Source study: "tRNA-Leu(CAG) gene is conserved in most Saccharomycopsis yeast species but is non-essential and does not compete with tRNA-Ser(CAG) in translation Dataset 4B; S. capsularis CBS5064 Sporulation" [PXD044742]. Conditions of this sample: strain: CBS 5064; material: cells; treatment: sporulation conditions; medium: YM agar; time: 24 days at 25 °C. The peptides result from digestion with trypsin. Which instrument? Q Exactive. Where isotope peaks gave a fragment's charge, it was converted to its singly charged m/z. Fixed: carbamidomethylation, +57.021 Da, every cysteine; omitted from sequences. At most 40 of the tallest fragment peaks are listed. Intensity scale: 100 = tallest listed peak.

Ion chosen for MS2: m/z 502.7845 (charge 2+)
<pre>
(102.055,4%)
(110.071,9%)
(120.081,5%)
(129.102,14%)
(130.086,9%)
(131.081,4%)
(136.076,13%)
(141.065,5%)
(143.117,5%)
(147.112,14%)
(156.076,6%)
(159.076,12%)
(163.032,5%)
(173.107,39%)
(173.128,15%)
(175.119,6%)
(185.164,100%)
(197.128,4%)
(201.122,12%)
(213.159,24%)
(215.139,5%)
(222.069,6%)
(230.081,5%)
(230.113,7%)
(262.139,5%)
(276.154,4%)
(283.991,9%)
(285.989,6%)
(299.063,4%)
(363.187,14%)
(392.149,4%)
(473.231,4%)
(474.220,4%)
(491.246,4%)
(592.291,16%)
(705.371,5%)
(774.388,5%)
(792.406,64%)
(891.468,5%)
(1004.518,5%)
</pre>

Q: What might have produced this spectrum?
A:
- LVSLTQTDK, probability 0.99

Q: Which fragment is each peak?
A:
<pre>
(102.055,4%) ?
(110.071,9%) ?
(120.081,5%) ?
(129.102,14%) y1-H2O
(130.086,9%) y1-NH3
(131.081,4%) ?
(136.076,13%) ?
(141.065,5%) ?
(143.117,5%) ?
(147.112,14%) y1
(156.076,6%) ?
(159.076,12%) ?
(163.032,5%) ?
(173.107,39%) ?
(173.128,15%) internal-SL-CO
(175.119,6%) ?
(185.164,100%) a2
(197.128,4%) internal-LT-H2O
(201.122,12%) internal-SL
(213.159,24%) b2
(215.139,5%) internal-LT
(222.069,6%) ?
(230.081,5%) ?
(230.113,7%) internal-TQ
(262.139,5%) y2
(276.154,4%) ?
(283.991,9%) ?
(285.989,6%) ?
(299.063,4%) ?
(363.187,14%) y3
(392.149,4%) ?
(473.231,4%) y4-H2O
(474.220,4%) y4-NH3
(491.246,4%) y4
(592.291,16%) y5
(705.371,5%) y6
(774.388,5%) ?
(792.406,64%) y7
(891.468,5%) y8
(1004.518,5%) ?
</pre>